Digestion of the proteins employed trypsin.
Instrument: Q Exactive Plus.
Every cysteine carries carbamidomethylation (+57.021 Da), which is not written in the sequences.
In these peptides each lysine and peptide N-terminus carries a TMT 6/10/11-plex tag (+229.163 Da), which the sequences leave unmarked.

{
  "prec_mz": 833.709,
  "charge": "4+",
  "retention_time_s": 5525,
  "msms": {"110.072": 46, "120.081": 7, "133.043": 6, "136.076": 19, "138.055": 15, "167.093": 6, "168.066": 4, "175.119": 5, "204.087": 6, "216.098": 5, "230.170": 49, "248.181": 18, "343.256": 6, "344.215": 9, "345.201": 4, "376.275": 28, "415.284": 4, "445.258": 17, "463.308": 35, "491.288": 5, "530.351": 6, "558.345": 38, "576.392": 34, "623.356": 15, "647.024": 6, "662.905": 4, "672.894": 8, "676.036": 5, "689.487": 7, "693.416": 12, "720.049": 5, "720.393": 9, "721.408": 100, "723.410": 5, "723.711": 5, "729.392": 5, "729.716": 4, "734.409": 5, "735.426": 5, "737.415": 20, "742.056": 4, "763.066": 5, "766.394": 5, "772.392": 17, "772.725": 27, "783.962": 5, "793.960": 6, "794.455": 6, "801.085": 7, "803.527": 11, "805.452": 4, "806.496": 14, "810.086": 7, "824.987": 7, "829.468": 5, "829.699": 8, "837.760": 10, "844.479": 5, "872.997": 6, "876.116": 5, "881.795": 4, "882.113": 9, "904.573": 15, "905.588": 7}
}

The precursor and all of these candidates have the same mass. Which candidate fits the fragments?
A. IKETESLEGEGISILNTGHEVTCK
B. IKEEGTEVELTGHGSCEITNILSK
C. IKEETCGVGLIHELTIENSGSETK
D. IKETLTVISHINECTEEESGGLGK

B, IKEEGTEVELTGHGSCEITNILSK. Matched b and y ions by option: 6 for A, 19 for B, 4 for C and 4 for D.

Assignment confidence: very strong
Peak assignments: immonium H (110.072), immonium C(cam) (133.043), tag ion (230.170), b1 (343.256), y1 (376.275), b3^2 (415.284), y2 (463.308), y3 (576.392), b7^2 (623.356), b14^3 (647.024), b8^2 (672.894), b15^3 (676.036), y4 (689.487), b9^2 (737.415), b17^3 (772.392), b17^3 M+1 (772.725), b10^2 (793.960), b10^2 M+1 (794.455), y5 (803.527), b18^3 (810.086), b11^2 (844.479), b12^2 (872.997), b20^3 (881.795), y6 (904.573)